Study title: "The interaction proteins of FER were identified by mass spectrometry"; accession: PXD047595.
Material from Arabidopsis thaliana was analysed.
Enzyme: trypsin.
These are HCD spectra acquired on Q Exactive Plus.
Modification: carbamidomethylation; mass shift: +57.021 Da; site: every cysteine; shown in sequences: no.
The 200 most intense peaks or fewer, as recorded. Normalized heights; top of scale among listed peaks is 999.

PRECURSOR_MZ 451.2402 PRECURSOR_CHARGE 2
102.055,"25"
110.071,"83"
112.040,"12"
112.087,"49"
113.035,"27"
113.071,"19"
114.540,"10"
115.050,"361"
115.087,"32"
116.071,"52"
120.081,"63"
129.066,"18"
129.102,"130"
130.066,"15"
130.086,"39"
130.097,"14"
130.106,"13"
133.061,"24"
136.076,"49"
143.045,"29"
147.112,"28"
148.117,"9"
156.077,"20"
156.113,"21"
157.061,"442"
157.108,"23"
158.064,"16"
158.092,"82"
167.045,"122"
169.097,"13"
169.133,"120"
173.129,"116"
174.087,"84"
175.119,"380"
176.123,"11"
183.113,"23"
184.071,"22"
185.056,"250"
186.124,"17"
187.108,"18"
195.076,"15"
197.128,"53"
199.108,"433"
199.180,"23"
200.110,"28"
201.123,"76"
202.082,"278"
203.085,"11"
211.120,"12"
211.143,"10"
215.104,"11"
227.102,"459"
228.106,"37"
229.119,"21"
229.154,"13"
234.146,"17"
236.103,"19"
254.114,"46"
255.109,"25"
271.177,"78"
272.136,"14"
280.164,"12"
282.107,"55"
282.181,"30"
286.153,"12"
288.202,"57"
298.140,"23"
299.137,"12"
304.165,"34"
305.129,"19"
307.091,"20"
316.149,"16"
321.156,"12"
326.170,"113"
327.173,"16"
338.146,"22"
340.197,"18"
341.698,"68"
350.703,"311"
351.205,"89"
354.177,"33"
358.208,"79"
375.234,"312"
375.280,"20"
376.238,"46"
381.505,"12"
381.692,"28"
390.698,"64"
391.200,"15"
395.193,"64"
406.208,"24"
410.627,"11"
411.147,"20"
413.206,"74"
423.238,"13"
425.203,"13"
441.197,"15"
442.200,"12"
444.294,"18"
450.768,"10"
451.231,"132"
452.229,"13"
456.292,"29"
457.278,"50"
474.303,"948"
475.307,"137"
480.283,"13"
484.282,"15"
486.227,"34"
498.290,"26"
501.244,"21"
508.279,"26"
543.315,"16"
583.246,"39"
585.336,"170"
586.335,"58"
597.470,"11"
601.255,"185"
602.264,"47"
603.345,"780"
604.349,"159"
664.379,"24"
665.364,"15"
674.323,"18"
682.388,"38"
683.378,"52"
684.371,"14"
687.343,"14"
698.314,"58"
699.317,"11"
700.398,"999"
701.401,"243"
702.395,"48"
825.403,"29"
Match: SNPEVSIR, probability 99%
Modifications: none; Mass error: -0.7 ppm; Matched intensity: 69%; Backbone bonds with an ion: 6 of 7; Source protein: ATP synthase subunit beta, chloroplastic (atpB, P19366); Measured neutral mass: 900.466 Da; Termini: one end was not made by the enzyme
Annotation:
- imm. E, 102.055
- imm. R-NH3, 112.087
- y1-H2O, 157.108
- y1-NH3, 158.092
- int. VS-H2O, 169.097
- int. SI-CO, 173.129
- a2, 174.087
- y1, 175.119
- y1 13C, 176.123
- int. SI-H2O, 183.113
- b2-H2O, 184.071
- b2-NH3, 185.056
- int. VS, 187.108
- int. PE-CO, 199.108
- int. PE-CO 13C, 200.110
- int. SI, 201.123
- b2, 202.082
- b2 13C, 203.085
- int. PE, 227.102
- int. PE 13C, 228.106
- int. EV, 229.119
- y2-NH3, 271.177
- b3-NH3, 282.107
- y2, 288.202
- int. EVS-H2O, 298.140
- b3, 299.137
- int. EVS, 316.149
- int. PEV, 326.170
- int. PEV 13C, 327.173
- y6-H2O(2+), 341.698
- y6(2+), 350.703
- y6(2+) 13C, 351.205
- y3-NH3, 358.208
- y3, 375.234
- y3 13C, 376.238
- b4-NH3, 411.147
- int. PEVS, 413.206
- y4-H2O, 456.292
- y4-NH3, 457.278
- y4, 474.303
- y4 13C, 475.307
- y5-H2O, 585.336
- y5-H2O 13C, 586.335
- y5, 603.345
- y5 13C, 604.349
- y6-H2O, 682.388
- y6-NH3, 683.378
- y6, 700.398
- y6 13C, 701.401